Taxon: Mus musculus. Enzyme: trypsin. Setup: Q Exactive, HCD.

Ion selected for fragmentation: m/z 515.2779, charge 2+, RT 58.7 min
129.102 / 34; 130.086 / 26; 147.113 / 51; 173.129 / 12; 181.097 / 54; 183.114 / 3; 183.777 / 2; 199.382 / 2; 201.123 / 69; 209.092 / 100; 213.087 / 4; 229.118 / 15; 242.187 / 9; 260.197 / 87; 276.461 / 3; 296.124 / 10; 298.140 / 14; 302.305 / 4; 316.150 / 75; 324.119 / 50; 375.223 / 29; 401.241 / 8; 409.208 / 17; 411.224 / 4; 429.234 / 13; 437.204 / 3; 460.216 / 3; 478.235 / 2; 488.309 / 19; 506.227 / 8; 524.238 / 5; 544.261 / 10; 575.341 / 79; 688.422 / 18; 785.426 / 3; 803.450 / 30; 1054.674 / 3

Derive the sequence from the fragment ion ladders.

The precursor at m/z 515.2779, charge 2+, has a neutral mass of 1028.541 Da.

Series: y; read from: C-terminus; start: water plus a proton (19.018):
y1 147.113: +128.095 = K
y2 260.197: +113.084 = L/I
y3 375.223: +115.026 = D
y4 488.309: +113.086 = L/I
y5 575.341: +87.032 = S
y6 688.422: +113.081 = L/I
y7 803.450: +115.028 = D
End of the y ladder to MH+: 226.10 = perhaps E + P (order unknown)

Putting the steps together: {226.10}DLSLDLK. This is not a full sequence. I and L are not distinguished.

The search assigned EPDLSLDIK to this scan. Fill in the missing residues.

226.10 Da is EP, whose residues add up to 226.095.
The peptide's calculated mass is 1028.539 Da.

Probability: 99%
Matched peaks: 129.102 y1-H2O, 130.086 y1-NH3, 147.113 y1, 173.129 internal LS-CO, 183.114 internal LS-H2O, 201.123 internal LS, 209.092 b2-H2O, 213.087 internal PD, 229.118 internal DL, 242.187 y2-H2O, 260.197 y2, 298.140 internal DLS-H2O, 316.150 internal DLS, 324.119 b3-H2O, 375.223 y3, 429.234 internal DLSL, 437.204 b4-H2O, 488.309 y4, 524.238 b5-H2O, 575.341 y5, 688.422 y6, 803.450 y7